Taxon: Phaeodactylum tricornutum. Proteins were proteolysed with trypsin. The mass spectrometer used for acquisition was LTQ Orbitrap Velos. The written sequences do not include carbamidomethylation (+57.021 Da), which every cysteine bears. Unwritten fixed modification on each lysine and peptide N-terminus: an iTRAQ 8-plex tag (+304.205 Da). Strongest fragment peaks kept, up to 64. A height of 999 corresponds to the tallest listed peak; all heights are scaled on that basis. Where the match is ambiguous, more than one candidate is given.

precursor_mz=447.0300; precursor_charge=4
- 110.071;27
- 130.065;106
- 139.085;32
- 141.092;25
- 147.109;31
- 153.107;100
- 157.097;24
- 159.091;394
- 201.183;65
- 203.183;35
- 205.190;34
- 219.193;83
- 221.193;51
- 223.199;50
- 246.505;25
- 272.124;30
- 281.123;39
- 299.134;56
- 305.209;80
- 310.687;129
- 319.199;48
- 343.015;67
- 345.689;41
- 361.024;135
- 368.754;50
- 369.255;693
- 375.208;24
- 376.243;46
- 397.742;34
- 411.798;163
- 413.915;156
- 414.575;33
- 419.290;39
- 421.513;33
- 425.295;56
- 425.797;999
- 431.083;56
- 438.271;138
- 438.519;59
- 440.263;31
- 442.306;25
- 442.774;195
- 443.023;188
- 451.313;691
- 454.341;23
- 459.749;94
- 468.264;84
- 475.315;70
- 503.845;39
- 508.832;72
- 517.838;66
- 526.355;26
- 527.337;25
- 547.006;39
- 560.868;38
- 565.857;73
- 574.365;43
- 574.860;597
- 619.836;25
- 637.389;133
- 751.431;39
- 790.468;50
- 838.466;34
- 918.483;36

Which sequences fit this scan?
KLPSNWK
Chance of being right: 0.99

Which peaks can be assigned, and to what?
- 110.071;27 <unassigned>
- 130.065;106 <unassigned>
- 139.085;32 <unassigned>
- 141.092;25 <unassigned>
- 147.109;31 <unassigned>
- 153.107;100 <unassigned>
- 157.097;24 <unassigned>
- 159.091;394 <imm W>
- 201.183;65 <unassigned>
- 203.183;35 <unassigned>
- 205.190;34 <unassigned>
- 219.193;83 <unassigned>
- 221.193;51 <unassigned>
- 223.199;50 <unassigned>
- 246.505;25 <unassigned>
- 272.124;30 <unassigned>
- 281.123;39 <internal-PSN-H2O>
- 299.134;56 <internal-PSN>
- 305.209;80 <whole tag>
- 310.687;129 <y2-NH3++>
- 319.199;48 <y2++>
- 343.015;67 <unassigned>
- 345.689;41 <unassigned>
- 361.024;135 <unassigned>
- 368.754;50 <unassigned>
- 369.255;693 <b1++>
- 375.208;24 <unassigned>
- 376.243;46 <unassigned>
- 397.742;34 <unassigned>
- 411.798;163 <unassigned>
- 413.915;156 <unassigned>
- 414.575;33 <unassigned>
- 419.290;39 <unassigned>
- 421.513;33 <unassigned>
- 425.295;56 <unassigned>
- 425.797;999 <b2++>
- 431.083;56 <unassigned>
- 438.271;138 <unassigned>
- 438.519;59 <unassigned>
- 440.263;31 <unassigned>
- 442.306;25 <unassigned>
- 442.774;195 <precursor-NH3++++>
- 443.023;188 <precursor-NH3++++ M+1>
- 451.313;691 <y1>
- 454.341;23 <unassigned>
- 459.749;94 <y5-NH3++>
- 468.264;84 <y5++>
- 475.315;70 <unassigned>
- 503.845;39 <unassigned>
- 508.832;72 <b4-H2O++>
- 517.838;66 <b4++>
- 526.355;26 <unassigned>
- 527.337;25 <unassigned>
- 547.006;39 <unassigned>
- 560.868;38 <unassigned>
- 565.857;73 <b5-H2O++>
- 574.365;43 <unassigned>
- 574.860;597 <b5++>
- 619.836;25 <unassigned>
- 637.389;133 <y2>
- 751.431;39 <y3>
- 790.468;50 <unassigned>
- 838.466;34 <y4>
- 918.483;36 <y5-NH3>

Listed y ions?
y1, y2, y3, y4 and y5.

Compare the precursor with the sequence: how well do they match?
The deviation from the calculated m/z of 447.0342 is -9.4 ppm.

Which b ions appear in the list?
b1, b2, b4 and b5.